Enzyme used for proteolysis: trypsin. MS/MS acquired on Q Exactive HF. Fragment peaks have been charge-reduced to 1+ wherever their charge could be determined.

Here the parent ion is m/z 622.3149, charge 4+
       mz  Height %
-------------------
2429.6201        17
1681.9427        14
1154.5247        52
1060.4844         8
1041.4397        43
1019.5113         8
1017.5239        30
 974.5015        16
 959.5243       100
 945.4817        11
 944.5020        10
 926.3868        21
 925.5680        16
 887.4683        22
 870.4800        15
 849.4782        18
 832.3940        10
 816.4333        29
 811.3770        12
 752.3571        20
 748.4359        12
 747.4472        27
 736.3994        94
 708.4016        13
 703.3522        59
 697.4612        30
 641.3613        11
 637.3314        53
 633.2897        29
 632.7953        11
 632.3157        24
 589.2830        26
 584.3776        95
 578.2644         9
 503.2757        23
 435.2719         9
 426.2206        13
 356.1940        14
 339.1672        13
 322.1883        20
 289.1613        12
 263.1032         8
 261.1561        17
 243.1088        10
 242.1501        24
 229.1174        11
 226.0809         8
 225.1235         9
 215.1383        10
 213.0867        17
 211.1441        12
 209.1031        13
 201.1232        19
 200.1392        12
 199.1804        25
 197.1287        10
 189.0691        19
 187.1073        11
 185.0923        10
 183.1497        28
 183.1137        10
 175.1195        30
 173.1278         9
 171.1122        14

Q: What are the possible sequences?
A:
* AHLLSDVIQNLQLDSSYYHNR 0.99

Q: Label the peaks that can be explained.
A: b9-H2O+ (959.52); b7+ (736.40); b6+ (637.33); y9+ (1154.52); y8+ (1041.44); y1+ (175.12); y4+ (589.28); b3+ (322.19); y5+ (752.36); b8+ (849.48); IQN internal (356.19); b2+ (209.10); y3+ (426.22); a7+ (708.40); y2+ (289.16); y10-H2O++ (632.80); b4+ (435.27)

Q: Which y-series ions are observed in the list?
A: y1, y2, y3, y4, y5, y8 and y9.

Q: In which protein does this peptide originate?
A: m7GpppX diphosphatase (dcps, A0A8M1PGD6), residues 280 to 300.

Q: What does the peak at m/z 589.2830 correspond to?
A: That's y4+ at m/z 589.2830, in other words the last 4 residues (YHNR), charge 1+.

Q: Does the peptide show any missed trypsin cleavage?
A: Missed sites: 0.